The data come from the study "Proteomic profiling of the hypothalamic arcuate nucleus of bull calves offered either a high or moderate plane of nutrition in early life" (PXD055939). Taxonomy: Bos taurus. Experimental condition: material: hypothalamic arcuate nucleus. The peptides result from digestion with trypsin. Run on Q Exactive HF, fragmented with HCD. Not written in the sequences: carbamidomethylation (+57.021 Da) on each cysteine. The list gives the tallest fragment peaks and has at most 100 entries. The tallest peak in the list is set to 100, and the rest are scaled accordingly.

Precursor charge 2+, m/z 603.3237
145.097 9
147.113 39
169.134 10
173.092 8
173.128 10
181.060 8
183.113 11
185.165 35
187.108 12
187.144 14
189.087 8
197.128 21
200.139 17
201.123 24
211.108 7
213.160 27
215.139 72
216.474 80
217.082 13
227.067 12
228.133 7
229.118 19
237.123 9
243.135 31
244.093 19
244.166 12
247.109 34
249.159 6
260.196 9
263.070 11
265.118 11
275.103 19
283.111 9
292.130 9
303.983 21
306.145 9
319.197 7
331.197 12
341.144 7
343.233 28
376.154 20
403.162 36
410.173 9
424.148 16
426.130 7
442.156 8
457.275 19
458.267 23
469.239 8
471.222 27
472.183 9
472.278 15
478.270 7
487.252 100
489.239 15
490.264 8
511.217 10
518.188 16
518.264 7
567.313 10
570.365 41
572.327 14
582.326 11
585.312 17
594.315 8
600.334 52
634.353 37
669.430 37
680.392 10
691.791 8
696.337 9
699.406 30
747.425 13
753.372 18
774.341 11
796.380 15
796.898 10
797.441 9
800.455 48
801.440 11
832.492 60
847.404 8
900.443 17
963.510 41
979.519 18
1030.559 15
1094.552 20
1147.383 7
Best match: ELYTVLPGGEK (firm)
Modifications: none
Mass error: -0.9 ppm
Organism: Bos taurus
Neutral mass: 1204.633 Da
Order not fixed by the main ion series: E1-L2, P7-E10
Labelled peaks: 147.113: y_1; 215.139: a_2; 243.135: b_2; 244.093: internal GGE; 341.144: internal PGGE; 469.239: y_5-H2O; 487.252: y_5; 489.239: b_4-H2O; 582.326: y_6-H2O; 594.315: parent-H2O++; 600.334: y_6; 699.406: y_7; 800.455: y_8; 963.510: y_9
Further peaks fit a co-eluting peptide: LDM(ox)YVLNPVK (2+), giving 229.118: b_2; 343.233: y_3; 376.154: b_3; 457.275: y_4; 570.365: y_5; 669.430: y_6; 832.492: y_7; 1094.552: y_9